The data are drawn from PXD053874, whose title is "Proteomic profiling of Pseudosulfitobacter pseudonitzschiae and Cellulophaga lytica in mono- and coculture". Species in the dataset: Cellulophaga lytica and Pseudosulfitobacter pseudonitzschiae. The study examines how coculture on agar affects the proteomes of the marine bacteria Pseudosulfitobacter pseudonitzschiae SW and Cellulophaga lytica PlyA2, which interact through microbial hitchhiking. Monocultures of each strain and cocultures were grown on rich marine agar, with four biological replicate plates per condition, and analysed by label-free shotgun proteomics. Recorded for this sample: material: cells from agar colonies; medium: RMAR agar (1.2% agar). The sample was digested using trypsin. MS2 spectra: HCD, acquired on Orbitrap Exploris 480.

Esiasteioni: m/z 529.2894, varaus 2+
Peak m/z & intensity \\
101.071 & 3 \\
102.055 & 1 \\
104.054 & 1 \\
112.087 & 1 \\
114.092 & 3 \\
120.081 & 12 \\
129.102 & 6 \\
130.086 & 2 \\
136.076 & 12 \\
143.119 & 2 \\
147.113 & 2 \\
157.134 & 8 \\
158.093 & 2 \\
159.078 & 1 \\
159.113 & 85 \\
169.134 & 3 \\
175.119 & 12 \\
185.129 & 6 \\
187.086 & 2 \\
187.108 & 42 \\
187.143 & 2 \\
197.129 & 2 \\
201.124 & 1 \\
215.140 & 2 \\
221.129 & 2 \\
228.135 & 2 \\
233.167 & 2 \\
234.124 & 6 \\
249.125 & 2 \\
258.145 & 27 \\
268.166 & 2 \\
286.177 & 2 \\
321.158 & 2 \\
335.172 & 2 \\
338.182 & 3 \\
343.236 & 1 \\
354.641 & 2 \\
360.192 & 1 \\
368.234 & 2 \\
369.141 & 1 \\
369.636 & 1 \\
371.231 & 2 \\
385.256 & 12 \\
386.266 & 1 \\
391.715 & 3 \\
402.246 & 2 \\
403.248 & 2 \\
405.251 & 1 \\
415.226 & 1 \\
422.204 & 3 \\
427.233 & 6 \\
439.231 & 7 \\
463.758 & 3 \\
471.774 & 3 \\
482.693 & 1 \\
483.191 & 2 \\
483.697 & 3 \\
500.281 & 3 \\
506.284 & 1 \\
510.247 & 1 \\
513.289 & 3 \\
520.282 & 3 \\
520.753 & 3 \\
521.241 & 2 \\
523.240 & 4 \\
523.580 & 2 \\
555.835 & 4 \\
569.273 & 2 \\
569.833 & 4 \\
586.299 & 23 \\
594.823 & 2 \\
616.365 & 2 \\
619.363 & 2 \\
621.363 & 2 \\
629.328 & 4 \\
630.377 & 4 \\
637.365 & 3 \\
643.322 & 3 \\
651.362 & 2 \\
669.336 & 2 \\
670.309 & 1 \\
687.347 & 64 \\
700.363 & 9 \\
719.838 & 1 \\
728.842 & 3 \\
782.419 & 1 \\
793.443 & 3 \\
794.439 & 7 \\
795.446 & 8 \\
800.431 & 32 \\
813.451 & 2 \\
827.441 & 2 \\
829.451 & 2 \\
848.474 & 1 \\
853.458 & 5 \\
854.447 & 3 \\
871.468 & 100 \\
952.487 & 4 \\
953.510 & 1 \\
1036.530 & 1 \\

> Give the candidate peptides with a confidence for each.
SVALTFTYR - very high

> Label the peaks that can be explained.
112.087 → imm. R-NH3
120.081 → imm. F
136.076 → imm. Y
157.134 → int(AL-CO)
158.093 → y1-NH3
159.113 → a2
175.119 → y1
185.129 → int(AL)
187.108 → b2
187.143 → int(LT-CO)
197.129 → int(LT-H2O)
215.140 → int(LT)
221.129 → int(TF-CO)
249.125 → int(TF)
258.145 → b3
268.166 → int(ALT-H2O)
286.177 → int(ALT)
321.158 → y2-NH3
335.172 → y5-H2O++
338.182 → y2
343.236 → a4
371.231 → b4
391.715 → y6-H2O++
422.204 → y3-NH3
427.233 → y7-H2O++
439.231 → y3
520.282 → precursor-H2O++
569.273 → y4-NH3
586.299 → y4
669.336 → y5-H2O
687.347 → y5
782.419 → y6-H2O
800.431 → y6
853.458 → y7-H2O
854.447 → y7-NH3
871.468 → y7
953.510 → y8-NH3

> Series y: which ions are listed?
y1, y2, y3, y4, y5, y6 and y7.